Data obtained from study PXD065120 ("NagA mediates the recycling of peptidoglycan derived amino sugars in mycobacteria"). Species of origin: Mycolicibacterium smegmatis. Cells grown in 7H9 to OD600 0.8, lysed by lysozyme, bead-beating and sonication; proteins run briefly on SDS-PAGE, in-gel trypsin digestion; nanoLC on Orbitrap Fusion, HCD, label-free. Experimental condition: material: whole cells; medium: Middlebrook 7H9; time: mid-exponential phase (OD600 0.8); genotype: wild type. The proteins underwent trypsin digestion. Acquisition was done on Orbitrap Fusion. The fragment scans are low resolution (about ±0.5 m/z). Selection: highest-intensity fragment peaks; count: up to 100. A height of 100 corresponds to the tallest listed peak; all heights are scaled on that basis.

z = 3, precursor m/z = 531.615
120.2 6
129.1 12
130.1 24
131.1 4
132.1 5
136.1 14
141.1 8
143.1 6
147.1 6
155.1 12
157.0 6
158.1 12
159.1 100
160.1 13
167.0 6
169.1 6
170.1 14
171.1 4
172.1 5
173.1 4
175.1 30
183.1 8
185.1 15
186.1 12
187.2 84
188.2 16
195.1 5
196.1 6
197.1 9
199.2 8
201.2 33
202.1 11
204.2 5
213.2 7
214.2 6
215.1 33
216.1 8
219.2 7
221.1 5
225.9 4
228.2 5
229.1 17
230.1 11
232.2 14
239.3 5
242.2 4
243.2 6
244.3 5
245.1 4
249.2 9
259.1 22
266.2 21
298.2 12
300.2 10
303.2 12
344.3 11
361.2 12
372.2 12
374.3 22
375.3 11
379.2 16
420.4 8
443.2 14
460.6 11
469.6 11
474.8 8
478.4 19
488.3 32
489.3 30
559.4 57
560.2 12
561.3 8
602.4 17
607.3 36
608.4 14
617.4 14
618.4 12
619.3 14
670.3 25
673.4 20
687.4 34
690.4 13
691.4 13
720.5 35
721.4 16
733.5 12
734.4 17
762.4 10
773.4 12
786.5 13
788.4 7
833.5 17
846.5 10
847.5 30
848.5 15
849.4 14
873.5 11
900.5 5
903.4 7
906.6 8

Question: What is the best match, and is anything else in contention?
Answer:
* HQLVEIWQANAAGR, probability 99%

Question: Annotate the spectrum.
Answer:
- imm W, 159.1
- y1, 175.1
- y2-17, 215.1
- y2, 232.2
- b2-17, 249.2
- b2, 266.2
- y3, 303.2
- y7(2+), 344.3
- y4, 374.3
- b3, 379.2
- b4, 478.4
- y5, 488.3
- y6, 559.4
- y6 M+1, 560.2
- b5, 607.3
- b5 M+1, 608.4
- y7, 687.4
- b6, 720.5
- b6 M+1, 721.4
- y8, 873.5
- b7, 906.6